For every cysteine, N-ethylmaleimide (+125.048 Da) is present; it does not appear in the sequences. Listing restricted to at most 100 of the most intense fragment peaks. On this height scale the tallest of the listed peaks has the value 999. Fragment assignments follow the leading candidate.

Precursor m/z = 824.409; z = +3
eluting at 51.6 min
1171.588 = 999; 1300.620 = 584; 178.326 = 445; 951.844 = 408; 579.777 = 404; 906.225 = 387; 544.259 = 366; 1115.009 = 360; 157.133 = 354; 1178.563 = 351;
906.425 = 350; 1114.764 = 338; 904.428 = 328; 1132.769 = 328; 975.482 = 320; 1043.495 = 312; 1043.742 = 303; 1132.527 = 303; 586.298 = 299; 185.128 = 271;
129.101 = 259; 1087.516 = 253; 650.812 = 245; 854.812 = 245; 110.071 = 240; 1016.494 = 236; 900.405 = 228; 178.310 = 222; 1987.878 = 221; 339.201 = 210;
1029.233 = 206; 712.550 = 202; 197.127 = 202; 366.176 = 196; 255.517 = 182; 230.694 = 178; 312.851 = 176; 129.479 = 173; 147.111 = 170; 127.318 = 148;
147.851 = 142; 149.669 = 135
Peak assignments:
ion	m/z
y1-18	129.101
y1	147.111
internal AAPV	339.201
b10^2	544.259
b11^2	579.777
y13^2	586.298
b13^2	650.812
y10	904.428
b10	1087.516
y13	1171.588
b13	1300.620
Possible identities:
1. DRLANPDAYAAAAPVAAAGGAAEETK	fairly high
Modified residues: none
Formula: C105H167N31O38
Matched intensity: 34%
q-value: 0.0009
Observed mass: 2470.205 Da

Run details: Species listed for the study: Yarrowia lipolytica and Rhodotorula toruloides. The sample: strain: IFO0880; material: cells; method: label-free data-dependent acquisition, Orbitrap Fusion Lumos. The proteins underwent trypsin digestion. Precursors were fragmented using HCD.